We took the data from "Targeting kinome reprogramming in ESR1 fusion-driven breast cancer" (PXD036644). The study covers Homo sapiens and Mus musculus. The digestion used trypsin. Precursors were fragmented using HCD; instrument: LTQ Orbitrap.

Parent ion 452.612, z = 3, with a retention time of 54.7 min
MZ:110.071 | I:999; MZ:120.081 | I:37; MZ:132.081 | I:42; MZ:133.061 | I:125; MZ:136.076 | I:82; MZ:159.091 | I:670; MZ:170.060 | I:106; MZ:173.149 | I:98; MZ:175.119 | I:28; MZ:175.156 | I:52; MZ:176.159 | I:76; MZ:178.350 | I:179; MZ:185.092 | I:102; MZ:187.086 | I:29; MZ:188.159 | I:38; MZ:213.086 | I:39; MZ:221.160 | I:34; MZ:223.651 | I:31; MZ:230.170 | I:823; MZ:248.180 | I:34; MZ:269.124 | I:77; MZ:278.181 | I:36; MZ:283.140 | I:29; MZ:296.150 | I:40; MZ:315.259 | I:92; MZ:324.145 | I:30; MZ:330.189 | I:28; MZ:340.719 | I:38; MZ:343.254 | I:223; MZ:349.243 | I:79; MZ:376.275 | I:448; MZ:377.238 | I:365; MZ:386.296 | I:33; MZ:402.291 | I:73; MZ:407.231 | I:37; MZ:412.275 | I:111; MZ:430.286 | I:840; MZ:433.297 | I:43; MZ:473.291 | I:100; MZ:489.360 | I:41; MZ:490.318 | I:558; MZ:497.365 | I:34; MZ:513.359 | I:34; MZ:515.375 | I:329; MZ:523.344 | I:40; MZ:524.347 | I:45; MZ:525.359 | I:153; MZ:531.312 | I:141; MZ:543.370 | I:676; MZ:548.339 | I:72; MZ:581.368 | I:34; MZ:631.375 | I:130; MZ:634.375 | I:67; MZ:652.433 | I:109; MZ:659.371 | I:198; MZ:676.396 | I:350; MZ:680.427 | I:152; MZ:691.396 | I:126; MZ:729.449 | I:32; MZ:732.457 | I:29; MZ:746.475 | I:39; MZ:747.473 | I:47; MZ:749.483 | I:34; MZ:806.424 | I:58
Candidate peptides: {"[TMT6plex]-ISLHWNK[TMT6plex]": "99%"}
Elemental formula: C58[13C]8H104N14[15N]2O14
Explained intensity: 72%
Bond coverage: 6 of 6
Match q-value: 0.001
Protein's organism: Mus musculus
Neutral mass: 1354.814 Da
Stretches of unproven order: none
Peak labels:
110.071 immonium H
159.091 immonium W
230.170 tag ion
296.150 HW-CO internal
315.259 a1+
324.145 HW internal
330.189 y3-NH3++
340.719 b4++
343.254 b1+
376.275 y1+
402.291 a2+
407.231 y4++
412.275 b2-H2O+
430.286 b2+
473.291 y2-NH3+
490.318 y2+
515.375 a3+
525.359 b3-H2O+
543.370 b3+
652.433 a4+
659.371 y3-NH3+
676.396 y3+
680.427 b4+